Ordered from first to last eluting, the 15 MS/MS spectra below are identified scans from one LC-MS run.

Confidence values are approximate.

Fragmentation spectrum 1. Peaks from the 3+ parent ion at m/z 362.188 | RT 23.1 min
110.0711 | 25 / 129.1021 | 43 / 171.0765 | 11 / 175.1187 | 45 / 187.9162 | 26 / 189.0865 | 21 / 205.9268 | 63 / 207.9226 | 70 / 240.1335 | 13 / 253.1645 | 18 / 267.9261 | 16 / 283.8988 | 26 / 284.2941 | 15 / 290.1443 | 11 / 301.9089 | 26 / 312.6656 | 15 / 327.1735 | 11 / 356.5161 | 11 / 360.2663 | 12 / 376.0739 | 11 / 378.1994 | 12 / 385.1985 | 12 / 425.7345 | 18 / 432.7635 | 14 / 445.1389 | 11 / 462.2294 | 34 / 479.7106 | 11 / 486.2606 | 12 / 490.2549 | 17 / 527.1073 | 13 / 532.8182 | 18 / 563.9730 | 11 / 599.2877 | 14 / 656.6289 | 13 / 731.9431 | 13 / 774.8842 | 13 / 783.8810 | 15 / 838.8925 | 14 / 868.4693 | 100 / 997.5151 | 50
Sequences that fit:
1. SEIRHTADR	very high
Calculated monoisotopic mass: 1083.5421 Da
Share of listed intensity explained: 41%
Protein: Heat shock protein beta-1 (HSPB1, P04792)
Species: Homo sapiens
Fragment matches: imm H at 110.07, y1 at 175.12, a2 at 189.09, y2 at 290.14, p-NH3³⁺ at 356.52, y6²⁺ at 378.20, y7-H2O²⁺ at 425.73, y4 at 462.23, b4 at 486.26, y8-H2O²⁺ at 490.25, y5 at 599.29, y7 at 868.47, y8 at 997.52

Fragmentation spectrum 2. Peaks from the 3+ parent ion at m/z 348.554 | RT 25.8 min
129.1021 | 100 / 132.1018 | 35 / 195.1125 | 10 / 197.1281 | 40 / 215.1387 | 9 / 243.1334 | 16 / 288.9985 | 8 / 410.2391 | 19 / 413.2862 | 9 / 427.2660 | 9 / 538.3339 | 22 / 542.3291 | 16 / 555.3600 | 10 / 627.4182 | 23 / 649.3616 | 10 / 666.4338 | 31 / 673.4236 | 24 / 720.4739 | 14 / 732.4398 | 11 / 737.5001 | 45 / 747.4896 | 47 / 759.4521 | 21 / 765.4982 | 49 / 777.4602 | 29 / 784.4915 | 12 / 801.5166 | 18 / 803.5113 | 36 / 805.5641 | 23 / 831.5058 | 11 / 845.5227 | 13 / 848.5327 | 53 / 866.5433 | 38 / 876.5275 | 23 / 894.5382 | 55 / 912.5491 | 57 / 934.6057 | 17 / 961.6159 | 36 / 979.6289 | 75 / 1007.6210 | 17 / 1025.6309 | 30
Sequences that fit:
1. ELKGKKVEL	high
Calculated monoisotopic mass: 1042.6386 Da
Share of listed intensity explained: 32%
Protein: Structural maintenance of chromosomes protein 5 (SMC5, Q8IY18)
Species: Homo sapiens
Fragment matches: y1 at 132.10, a2 at 215.14, b2 at 243.13, b4-H2O at 410.24, int(GKKV) at 413.29, b5-H2O at 538.33, b6-H2O at 666.43, y6 at 673.42, b7-H2O at 765.50, y7-NH3 at 784.49, y7 at 801.52, b8-H2O at 894.54, b8 at 912.55

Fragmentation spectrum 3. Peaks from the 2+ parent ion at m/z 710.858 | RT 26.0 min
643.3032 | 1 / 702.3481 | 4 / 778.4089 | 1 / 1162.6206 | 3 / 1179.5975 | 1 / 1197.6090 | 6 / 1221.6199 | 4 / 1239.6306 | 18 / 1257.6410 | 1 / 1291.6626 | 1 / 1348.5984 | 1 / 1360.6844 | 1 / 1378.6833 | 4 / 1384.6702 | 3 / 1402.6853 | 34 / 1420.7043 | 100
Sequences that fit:
1. EELRDFHRRY	high
Calculated monoisotopic mass: 1419.7007 Da
Share of listed intensity explained: 72%
Protein: tRNA dimethylallyltransferase (TRIT1, Q9H3H1)
Species: Homo sapiens
Fragment matches: b5 at 643.30, p-NH3²⁺ at 702.35, y5 at 778.41, y8 at 1162.62, b9-H2O at 1221.62, b9 at 1239.63, y9 at 1291.66, p at 1420.70

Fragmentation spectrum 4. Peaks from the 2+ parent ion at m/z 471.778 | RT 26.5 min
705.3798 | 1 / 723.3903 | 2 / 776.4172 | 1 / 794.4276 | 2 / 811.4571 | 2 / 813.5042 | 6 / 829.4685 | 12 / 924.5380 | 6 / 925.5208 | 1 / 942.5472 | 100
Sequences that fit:
1. EGRIRGAAL	high
Calculated monoisotopic mass: 941.5407 Da
Share of listed intensity explained: 84%
Fragment matches: b7-NH3 at 723.39, b8-NH3 at 794.43, b8 at 811.46, y8 at 813.50, p at 942.55

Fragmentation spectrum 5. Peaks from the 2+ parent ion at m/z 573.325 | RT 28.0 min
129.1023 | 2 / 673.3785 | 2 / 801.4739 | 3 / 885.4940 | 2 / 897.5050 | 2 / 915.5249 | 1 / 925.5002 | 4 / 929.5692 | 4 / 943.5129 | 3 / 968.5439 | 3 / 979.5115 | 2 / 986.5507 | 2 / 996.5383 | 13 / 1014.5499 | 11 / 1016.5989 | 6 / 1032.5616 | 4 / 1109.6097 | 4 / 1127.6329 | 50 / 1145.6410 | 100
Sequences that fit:
1. ESKKRQWAL	very high
Calculated monoisotopic mass: 1144.6353 Da
Share of listed intensity explained: 69%
Protein: Aurora kinase A (AURKA, O14965)
Species: Homo sapiens
Fragment matches: y5 at 673.38, y6 at 801.47, b7-H2O at 925.50, y7 at 929.57, b7 at 943.51, a8 at 986.55, b8-H2O at 996.54, b8 at 1014.55, y8 at 1016.60, p at 1145.64

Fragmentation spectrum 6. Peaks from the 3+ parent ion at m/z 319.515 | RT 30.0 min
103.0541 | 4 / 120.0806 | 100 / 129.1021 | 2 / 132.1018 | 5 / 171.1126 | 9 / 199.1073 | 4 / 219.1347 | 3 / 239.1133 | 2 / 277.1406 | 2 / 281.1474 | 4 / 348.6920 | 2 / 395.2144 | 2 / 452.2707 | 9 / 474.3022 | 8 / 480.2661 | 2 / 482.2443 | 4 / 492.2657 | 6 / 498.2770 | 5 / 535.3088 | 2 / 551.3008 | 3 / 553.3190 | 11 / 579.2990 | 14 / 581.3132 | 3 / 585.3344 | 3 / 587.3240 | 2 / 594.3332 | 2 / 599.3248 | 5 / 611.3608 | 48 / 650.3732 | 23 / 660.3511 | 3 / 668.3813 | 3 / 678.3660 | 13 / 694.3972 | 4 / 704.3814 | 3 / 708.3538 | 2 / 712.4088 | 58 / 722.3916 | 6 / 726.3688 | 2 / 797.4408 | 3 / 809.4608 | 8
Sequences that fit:
1. FPTHRSVL	very high
Calculated monoisotopic mass: 955.5240 Da
Share of listed intensity explained: 74%
Protein: Zinc finger and BTB domain-containing protein 7A (ZBTB7A, O95365)
Species: Homo sapiens
Fragment matches: imm F at 120.08, y1 at 132.10, int(PT-CO) at 171.11, int(PT) at 199.11, int(TH) at 239.11, int(THR) at 395.21, y4 at 474.30, int(HRSV) at 480.27, int(THRS) at 482.24, int(PTHR) at 492.27, int(PTHRS) at 579.30, y5-NH3 at 594.33, y5 at 611.36, int(PTHRSV) at 678.37, y6-H2O at 694.40, b6-H2O at 708.35, y6 at 712.41, b6 at 726.37, y7 at 809.46

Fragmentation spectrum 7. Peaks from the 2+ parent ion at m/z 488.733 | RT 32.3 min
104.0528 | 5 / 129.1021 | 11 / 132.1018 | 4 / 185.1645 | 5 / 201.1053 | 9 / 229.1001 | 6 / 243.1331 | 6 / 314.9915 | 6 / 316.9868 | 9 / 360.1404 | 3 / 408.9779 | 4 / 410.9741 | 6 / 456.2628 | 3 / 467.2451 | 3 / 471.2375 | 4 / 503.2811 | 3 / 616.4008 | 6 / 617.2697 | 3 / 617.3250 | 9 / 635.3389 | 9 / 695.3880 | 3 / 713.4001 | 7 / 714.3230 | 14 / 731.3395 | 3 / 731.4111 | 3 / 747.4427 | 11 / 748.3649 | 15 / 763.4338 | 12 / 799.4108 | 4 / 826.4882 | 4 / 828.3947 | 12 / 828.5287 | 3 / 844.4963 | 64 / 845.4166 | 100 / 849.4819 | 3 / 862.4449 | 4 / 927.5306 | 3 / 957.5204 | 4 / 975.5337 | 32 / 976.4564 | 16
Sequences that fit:
1. MPMNKNEL	very high
Calculated monoisotopic mass: 975.4518 Da
Share of listed intensity explained: 48%
Protein: Beta-1,4-glucuronyltransferase 1 (B4GAT1, O43505)
Species: Homo sapiens
Fragment matches: imm M at 104.05, y1 at 132.10, a2 at 201.11, b2 at 229.10, y2-H2O at 243.13, b3 at 360.14, int(PMNK) at 471.24, y4 at 503.28, y5 at 617.33, int(PMNKNE) at 714.32, y6-NH3 at 731.34, y6 at 748.36, y7-NH3 at 828.39, y7 at 845.42, p at 976.46

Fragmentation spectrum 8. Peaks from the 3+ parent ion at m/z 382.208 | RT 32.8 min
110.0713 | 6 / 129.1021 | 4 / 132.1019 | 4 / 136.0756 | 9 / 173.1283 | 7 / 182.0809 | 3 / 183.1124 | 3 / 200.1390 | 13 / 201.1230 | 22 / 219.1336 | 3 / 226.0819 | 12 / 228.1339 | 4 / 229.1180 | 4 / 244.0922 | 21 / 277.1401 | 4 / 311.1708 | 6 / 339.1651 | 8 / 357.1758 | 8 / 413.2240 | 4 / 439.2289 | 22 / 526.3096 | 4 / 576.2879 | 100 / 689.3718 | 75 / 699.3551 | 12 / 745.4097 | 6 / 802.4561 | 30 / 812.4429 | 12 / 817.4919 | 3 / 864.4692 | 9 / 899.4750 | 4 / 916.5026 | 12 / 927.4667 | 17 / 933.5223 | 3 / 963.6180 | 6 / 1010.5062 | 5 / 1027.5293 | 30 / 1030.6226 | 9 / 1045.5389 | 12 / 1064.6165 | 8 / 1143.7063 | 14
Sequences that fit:
1. VENLLHRTY	very high
Calculated monoisotopic mass: 1143.6037 Da
Share of listed intensity explained: 73%
Protein: Germinal-center associated nuclear protein (MCM3AP, O60318)
Species: Homo sapiens
Fragment matches: imm H at 110.07, imm Y at 136.08, y1 at 182.08, int(NL-CO) at 200.14, a2 at 201.12, int(EN-H2O) at 226.08, int(NL) at 228.13, b2 at 229.12, int(EN) at 244.09, int(ENL-H2O) at 339.17, int(ENL) at 357.18, y3 at 439.23, y4 at 576.29, y5 at 689.37, y6 at 802.46, y7-NH3 at 899.48, y7 at 916.50, y8-H2O at 1027.53, y8 at 1045.54

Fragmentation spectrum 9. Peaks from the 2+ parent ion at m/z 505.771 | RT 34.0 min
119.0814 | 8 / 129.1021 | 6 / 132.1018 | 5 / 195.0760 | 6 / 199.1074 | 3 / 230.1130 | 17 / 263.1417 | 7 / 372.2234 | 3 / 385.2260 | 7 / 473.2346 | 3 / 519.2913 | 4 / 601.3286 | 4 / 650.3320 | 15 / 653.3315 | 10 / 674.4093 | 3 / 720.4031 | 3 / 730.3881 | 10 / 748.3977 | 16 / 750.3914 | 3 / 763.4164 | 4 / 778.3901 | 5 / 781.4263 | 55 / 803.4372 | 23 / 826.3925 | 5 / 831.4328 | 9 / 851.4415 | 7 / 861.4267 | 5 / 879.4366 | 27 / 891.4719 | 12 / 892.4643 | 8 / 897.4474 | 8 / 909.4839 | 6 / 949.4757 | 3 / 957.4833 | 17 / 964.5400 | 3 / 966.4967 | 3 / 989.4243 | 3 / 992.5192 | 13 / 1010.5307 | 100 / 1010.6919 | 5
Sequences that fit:
1. TQKDKFML	very high
Calculated monoisotopic mass: 1009.5267 Da
Share of listed intensity explained: 67%
Protein: Golgin subfamily A member 3 (GOLGA3, Q08378)
Species: Homo sapiens
Fragment matches: y1 at 132.10, b2 at 230.11, y2 at 263.14, int(KDK) at 372.22, b4 at 473.23, int(KDKF) at 519.29, b5 at 601.33, y5 at 653.33, a6 at 720.40, b6-H2O at 730.39, b6 at 748.40, y6-H2O at 763.42, y6 at 781.43, a7 at 851.44, b7-H2O at 861.43, b7 at 879.44, y7-H2O at 891.47, y7-NH3 at 892.46, y7 at 909.48, p at 1010.53

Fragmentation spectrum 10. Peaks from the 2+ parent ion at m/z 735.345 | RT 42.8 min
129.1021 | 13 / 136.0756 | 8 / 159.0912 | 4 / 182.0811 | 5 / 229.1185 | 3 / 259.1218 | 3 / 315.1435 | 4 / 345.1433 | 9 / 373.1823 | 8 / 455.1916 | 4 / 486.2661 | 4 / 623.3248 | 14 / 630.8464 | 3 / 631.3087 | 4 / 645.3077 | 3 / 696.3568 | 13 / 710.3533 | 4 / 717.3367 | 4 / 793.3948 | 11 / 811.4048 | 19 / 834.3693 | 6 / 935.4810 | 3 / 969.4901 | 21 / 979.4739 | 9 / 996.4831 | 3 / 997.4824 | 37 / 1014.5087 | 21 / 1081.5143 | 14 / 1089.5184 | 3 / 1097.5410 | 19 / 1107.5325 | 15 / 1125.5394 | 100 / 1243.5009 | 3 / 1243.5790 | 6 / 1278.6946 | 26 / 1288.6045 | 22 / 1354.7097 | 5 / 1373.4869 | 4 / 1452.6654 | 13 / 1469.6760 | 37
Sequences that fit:
1. RTDLHSTWQYY	very high
Calculated monoisotopic mass: 1468.6735 Da
Share of listed intensity explained: 70%
Protein: Potassium voltage-gated channel subfamily KQT member 2 (KCNQ2, O43526)
Species: Homo sapiens
Fragment matches: imm Y at 136.08, imm W at 159.09, y1 at 182.08, int(DL) at 229.12, int(WQ) at 315.14, y2 at 345.14, b3 at 373.18, y3-H2O at 455.19, b4 at 486.27, b5 at 623.32, b6 at 710.35, b7-H2O at 793.39, b7 at 811.40, a8 at 969.49, b8-H2O at 979.47, b8 at 997.48, a9 at 1097.54, b9-H2O at 1107.53, b9 at 1125.54, b10 at 1288.60, p at 1469.68

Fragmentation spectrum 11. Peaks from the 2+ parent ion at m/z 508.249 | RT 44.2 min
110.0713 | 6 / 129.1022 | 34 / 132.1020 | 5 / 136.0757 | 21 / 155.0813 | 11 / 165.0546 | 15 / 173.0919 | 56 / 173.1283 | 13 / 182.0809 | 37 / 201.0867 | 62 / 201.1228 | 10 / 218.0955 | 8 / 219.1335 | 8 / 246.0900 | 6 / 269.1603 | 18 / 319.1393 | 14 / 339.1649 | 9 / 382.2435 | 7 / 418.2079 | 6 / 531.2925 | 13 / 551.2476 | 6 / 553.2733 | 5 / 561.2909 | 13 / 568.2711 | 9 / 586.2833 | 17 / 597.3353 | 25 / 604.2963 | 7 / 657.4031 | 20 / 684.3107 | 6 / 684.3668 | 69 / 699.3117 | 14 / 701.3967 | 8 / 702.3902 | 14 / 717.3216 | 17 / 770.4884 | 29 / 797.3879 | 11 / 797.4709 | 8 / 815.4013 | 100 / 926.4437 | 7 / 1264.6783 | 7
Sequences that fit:
1. AEMSSQLHL	very high
Calculated monoisotopic mass: 1014.4804 Da
Share of listed intensity explained: 47%
Protein: Apoptosis regulator Bcl-2 (BCL2, P10415)
Species: Homo sapiens
Fragment matches: imm H at 110.07, y1 at 132.10, a2 at 173.09, b2 at 201.09, y2 at 269.16, y3 at 382.24, y5 at 597.34, y6 at 684.37, y7 at 815.40, y8-H2O at 926.44

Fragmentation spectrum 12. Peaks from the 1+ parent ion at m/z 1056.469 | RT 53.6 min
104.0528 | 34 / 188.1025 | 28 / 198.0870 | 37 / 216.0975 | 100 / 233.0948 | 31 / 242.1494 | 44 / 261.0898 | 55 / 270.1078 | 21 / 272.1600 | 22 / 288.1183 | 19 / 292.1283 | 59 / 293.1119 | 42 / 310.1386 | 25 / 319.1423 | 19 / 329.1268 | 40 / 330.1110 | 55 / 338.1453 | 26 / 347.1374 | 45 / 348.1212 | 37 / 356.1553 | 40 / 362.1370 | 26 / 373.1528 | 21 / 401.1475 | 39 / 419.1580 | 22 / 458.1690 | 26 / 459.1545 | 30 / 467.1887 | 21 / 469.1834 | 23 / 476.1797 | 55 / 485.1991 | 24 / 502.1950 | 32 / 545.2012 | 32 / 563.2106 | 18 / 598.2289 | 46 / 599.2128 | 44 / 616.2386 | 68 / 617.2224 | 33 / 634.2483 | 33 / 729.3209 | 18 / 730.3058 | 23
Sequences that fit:
1. NTMESALQY	very high
Calculated monoisotopic mass: 1055.4594 Da
Share of listed intensity explained: 69%
Protein: Cysteine--tRNA ligase, cytoplasmic (CARS1, P49589)
Species: Homo sapiens
Fragment matches: imm M at 104.05, a2 at 188.10, b2 at 216.10, int(TM) at 233.09, int(LQ) at 242.15, int(ME) at 261.09, int(ESA-H2O) at 270.11, int(SAL) at 272.16, int(ESA) at 288.12, y2-H2O at 292.13, y2 at 310.14, a3 at 319.14, int(MES-H2O) at 330.11, b3 at 347.14, int(MES) at 348.12, int(TME) at 362.14, int(MESA) at 419.16, b4-H2O at 458.17, b4-NH3 at 459.15, b4 at 476.18, b5-H2O at 545.20, b5 at 563.21, b6-H2O at 616.24, b6-NH3 at 617.22, b6 at 634.25, b7-H2O at 729.32, b7-NH3 at 730.31

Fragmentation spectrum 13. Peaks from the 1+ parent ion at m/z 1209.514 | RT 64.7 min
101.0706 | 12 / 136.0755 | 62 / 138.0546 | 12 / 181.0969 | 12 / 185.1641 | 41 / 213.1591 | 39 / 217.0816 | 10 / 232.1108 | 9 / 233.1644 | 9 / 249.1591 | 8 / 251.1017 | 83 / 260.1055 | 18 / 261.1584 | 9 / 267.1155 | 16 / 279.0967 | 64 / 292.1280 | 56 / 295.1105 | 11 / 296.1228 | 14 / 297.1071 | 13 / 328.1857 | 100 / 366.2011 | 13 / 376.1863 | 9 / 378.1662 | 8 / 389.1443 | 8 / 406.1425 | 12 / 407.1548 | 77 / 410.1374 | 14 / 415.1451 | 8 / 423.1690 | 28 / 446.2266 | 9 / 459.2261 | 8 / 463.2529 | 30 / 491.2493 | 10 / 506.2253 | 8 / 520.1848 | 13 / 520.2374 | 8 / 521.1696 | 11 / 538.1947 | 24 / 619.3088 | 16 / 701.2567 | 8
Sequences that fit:
1. LVDYQMYDY	very high
Calculated monoisotopic mass: 1208.5060 Da
Share of listed intensity explained: 60%
Fragment matches: imm Q at 101.07, imm Y at 136.08, a2 at 185.16, b2 at 213.16, y2-H2O at 279.10, y2 at 297.11, b3 at 328.19, int(VDY) at 378.17, int(DYQ) at 407.15, int(MYD) at 410.14, int(YQM) at 423.17, a4 at 463.25, b4 at 491.25, int(VDYQ) at 506.23, int(DYQM) at 538.19, b5 at 619.31, y5-H2O at 701.26

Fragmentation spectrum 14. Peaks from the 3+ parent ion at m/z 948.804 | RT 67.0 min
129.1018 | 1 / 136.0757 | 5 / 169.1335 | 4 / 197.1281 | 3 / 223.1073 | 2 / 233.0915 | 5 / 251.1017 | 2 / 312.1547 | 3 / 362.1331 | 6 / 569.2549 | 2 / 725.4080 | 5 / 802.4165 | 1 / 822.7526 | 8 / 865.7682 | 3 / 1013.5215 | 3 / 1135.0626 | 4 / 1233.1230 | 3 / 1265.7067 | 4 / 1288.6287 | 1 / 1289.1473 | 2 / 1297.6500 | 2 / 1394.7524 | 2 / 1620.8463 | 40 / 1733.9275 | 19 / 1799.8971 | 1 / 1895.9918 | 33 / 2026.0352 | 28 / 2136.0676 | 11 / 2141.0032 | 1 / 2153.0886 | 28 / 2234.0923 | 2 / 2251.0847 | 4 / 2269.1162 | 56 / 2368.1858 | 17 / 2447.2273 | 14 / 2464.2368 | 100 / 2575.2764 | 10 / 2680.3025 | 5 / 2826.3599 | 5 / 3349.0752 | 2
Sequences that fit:
1. YSEPVDQEYLPEELRGVDFFKQR	high
Calculated monoisotopic mass: 2843.3766 Da
Share of listed intensity explained: 54%
Protein: ATPase WRNIP1 (WRNIP1, Q96S55)
Species: Homo sapiens
Fragment matches: imm Y at 136.08, int(PV-CO) at 169.13, int(PV) at 197.13, a2 at 223.11, b2-H2O at 233.09, b2 at 251.10, int(PVD) at 312.15, b3-H2O at 362.13, int(PVDQE) at 569.25, y5 at 725.41, y13-NH3²⁺ at 802.42, y16²⁺ at 1013.52, y18²⁺ at 1135.06, y20²⁺ at 1233.12, y10 at 1265.71, y21-H2O²⁺ at 1288.63, y21²⁺ at 1297.65, y11 at 1394.75, y13 at 1620.85, y14 at 1733.93, y16 at 2026.04, y17-H2O at 2136.07, y18 at 2269.12, y19 at 2368.19, y20-H2O at 2447.23

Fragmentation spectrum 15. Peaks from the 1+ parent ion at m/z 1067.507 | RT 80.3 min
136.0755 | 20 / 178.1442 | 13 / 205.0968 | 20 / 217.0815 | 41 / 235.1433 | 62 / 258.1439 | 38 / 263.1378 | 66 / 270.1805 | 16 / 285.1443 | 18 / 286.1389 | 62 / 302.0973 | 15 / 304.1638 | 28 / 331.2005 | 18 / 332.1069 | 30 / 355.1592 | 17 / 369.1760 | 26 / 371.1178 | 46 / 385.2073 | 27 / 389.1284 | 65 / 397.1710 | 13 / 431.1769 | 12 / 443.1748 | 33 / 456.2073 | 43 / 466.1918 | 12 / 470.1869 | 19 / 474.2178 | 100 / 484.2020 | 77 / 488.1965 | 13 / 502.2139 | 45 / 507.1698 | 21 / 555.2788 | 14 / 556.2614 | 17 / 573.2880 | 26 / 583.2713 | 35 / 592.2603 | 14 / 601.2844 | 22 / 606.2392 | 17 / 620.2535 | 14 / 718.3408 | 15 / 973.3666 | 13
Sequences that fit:
1. SEDGIVYVW	very high
Calculated monoisotopic mass: 1066.4971 Da
Share of listed intensity explained: 56%
Protein: Jouberin (AHI1, Q8N157)
Species: Homo sapiens
Fragment matches: imm Y at 136.08, y1 at 205.10, b2 at 217.08, int(GIV) at 270.18, int(DGI) at 286.14, int(EDG) at 302.10, y2 at 304.16, b3 at 332.11, b4-H2O at 371.12, int(DGIV) at 385.21, b4 at 389.13, a5 at 474.22, b5-H2O at 484.20, b5 at 502.21, a6 at 573.29, b6-H2O at 583.27, b6 at 601.28

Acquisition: The sample derives from Homo sapiens. The samples were not digested with a protease. Acquisition instrument: Orbitrap Fusion Lumos.